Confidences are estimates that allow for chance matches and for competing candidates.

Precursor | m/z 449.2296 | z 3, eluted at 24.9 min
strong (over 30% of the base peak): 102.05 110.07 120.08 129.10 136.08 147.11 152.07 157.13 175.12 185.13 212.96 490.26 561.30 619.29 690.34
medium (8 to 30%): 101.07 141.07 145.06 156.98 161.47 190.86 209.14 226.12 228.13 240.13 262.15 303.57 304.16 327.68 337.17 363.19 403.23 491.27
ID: ALTNQQEASVER
Reliability: 99%
PTMs: none; Molecular formula: C54H92N18O22; Monoisotopic mass: 1344.6634 Da; Mass error: +2.7 ppm; Matched intensity: 41%; Cleavages seen: 6 of 11; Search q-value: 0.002; From protein: Dynactin subunit 1 (DCTN1, A0A3Q1LJA4); Location: 571-582; Taxon: Bos taurus
What each peak is: 101.07 -> Q immonium, 102.05 -> E immonium, 157.13 -> a2+, 175.12 -> y1+, 185.13 -> b2+, 304.16 -> y2+, 490.26 -> y4+, 561.30 -> y5+, 690.34 -> y6+

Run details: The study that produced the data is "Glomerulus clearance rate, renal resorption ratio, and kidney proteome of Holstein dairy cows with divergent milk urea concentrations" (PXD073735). The sample is from Bos taurus. Sample conditions: strain: German Holstein; material: kidney cortex and medulla; medium: total mixed ration, 15% crude protein. Enzyme: trypsin. Data were collected on Q Exactive HF.